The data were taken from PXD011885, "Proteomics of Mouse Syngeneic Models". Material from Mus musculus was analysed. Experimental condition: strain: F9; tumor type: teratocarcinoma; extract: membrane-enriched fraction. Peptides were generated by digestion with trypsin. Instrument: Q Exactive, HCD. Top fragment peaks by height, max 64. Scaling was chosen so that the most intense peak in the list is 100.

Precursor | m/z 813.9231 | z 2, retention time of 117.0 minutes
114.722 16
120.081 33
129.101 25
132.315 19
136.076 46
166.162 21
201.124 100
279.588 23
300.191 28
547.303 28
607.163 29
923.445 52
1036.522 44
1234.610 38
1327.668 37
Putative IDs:
* SLVYQLNFDQMLR, fairly confident, 90%
Mods: none; Chemical formula: C73H115N19O21S; Precursor error: +5.0 ppm; Explained intensity: 68%; Bond coverage: 5 of 12; Protein match: Alpha-1,6-mannosyl-glycoprotein 2-beta-N-acetylglucosaminyltransferase (Mgat2, Q921V5); Position in protein: 88-100; Order taken from the database: S1-L2, Y4-Q5, N7-D9, Q10-R13
Peak labels: 547.30 is y4; 923.45 is y7; 1036.52 is y8; 1327.67 is y10; 201.12 is b2; 300.19 is b3; 120.08 is imm. F; 136.08 is imm. Y